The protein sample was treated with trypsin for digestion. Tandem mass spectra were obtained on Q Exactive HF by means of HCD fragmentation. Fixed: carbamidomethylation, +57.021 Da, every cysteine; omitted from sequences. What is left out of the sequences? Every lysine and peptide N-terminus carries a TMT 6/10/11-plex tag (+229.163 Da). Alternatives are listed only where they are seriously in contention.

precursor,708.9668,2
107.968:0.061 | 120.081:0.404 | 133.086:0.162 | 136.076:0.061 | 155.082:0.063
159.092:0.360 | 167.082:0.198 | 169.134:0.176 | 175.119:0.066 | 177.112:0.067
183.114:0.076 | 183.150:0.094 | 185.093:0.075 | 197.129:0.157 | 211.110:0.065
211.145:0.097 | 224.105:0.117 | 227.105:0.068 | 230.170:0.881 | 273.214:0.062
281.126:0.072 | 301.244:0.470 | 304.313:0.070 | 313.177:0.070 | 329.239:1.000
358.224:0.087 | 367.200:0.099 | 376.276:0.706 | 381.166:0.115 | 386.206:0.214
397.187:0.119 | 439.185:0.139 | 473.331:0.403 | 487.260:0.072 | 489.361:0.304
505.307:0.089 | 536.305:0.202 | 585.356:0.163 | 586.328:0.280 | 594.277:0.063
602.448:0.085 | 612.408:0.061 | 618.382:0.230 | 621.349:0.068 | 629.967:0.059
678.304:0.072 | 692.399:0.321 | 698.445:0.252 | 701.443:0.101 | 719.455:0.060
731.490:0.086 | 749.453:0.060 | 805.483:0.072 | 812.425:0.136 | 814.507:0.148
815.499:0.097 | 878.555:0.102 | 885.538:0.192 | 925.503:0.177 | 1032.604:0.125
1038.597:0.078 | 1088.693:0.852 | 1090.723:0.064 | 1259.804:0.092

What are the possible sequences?
VPLFEILK (0.99)

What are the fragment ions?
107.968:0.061 ? | 120.081:0.404 imm. F | 133.086:0.162 ? | 136.076:0.061 ? | 155.082:0.063 ?
159.092:0.360 ? | 167.082:0.198 ? | 169.134:0.176 ? | 175.119:0.066 ? | 177.112:0.067 ?
183.114:0.076 ? | 183.150:0.094 ? | 185.093:0.075 ? | 197.129:0.157 ? | 211.110:0.065 ?
211.145:0.097 ? | 224.105:0.117 ? | 227.105:0.068 ? | 230.170:0.881 cleaved tag | 273.214:0.062 ?
281.126:0.072 ? | 301.244:0.470 a1 | 304.313:0.070 ? | 313.177:0.070 ? | 329.239:1.000 b1
358.224:0.087 ? | 367.200:0.099 ? | 376.276:0.706 y1 | 381.166:0.115 ? | 386.206:0.214 ?
397.187:0.119 ? | 439.185:0.139 ? | 473.331:0.403 ? | 487.260:0.072 internal PLFE | 489.361:0.304 y2
505.307:0.089 ? | 536.305:0.202 ? | 585.356:0.163 ? | 586.328:0.280 ? | 594.277:0.063 ?
602.448:0.085 y3 | 612.408:0.061 ? | 618.382:0.230 ? | 621.349:0.068 ? | 629.967:0.059 ?
678.304:0.072 ? | 692.399:0.321 ? | 698.445:0.252 ? | 701.443:0.101 ? | 719.455:0.060 ?
731.490:0.086 y4 | 749.453:0.060 ? | 805.483:0.072 ? | 812.425:0.136 ? | 814.507:0.148 ?
815.499:0.097 b5 | 878.555:0.102 y5 | 885.538:0.192 ? | 925.503:0.177 ? | 1032.604:0.125 ?
1038.597:0.078 ? | 1088.693:0.852 y7 | 1090.723:0.064 ? | 1259.804:0.092 ?